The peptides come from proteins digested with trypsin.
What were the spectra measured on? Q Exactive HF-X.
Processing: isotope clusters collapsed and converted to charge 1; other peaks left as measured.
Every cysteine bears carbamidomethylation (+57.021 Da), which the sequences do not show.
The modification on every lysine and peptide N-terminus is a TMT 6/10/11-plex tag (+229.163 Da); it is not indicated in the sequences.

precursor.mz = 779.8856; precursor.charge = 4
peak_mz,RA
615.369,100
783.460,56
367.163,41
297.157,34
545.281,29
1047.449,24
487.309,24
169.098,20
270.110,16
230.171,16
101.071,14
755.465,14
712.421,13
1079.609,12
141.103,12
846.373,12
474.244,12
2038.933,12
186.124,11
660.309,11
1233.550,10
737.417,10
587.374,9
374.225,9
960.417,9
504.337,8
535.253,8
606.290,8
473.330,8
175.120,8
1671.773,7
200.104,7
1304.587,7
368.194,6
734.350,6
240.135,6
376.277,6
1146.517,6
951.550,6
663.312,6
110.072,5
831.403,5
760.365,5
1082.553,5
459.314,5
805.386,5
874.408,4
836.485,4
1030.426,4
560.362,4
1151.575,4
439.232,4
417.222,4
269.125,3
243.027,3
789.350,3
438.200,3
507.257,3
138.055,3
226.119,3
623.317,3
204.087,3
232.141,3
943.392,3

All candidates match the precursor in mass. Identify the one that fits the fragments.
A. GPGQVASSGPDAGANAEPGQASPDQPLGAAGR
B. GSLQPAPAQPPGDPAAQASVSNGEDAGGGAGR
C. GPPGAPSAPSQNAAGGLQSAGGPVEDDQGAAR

B, namely GSLQPAPAQPPGDPAAQASVSNGEDAGGGAGR. b and y ions matched: 2 for A, 21 for B and 1 for C.

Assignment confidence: 99%
Peak identities: 175.120 y1, 232.141 y2, 417.222 y5, 474.244 y6, 545.281 y7, 660.309 y8, 789.350 y9, 846.373 y10, 960.417 y11, 1047.449 y12, 1146.517 y13, 1233.550 y14, 1304.587 y15, 1671.773 y19, 374.225 b2, 487.309 b3, 615.369 b4, 712.421 b5, 783.460 b6, 951.550 b8, 1079.609 b9, 943.392 y11-NH3, 1030.426 y12-NH3, 459.314 a3, 587.374 a4, 755.465 a6, 141.103 internal PA-CO, 169.098 internal PA, 200.104 internal AQ, 226.119 internal QP, 240.135 internal APA, 270.110 internal PGD, 297.157 internal QPA, 367.163 internal PPGD, 368.194 internal APAQ, 438.200 internal PGDPA, 439.232 internal PAAQA, 535.253 internal PPGDPA, 101.071 Imm-Q, 230.171 cleaved tag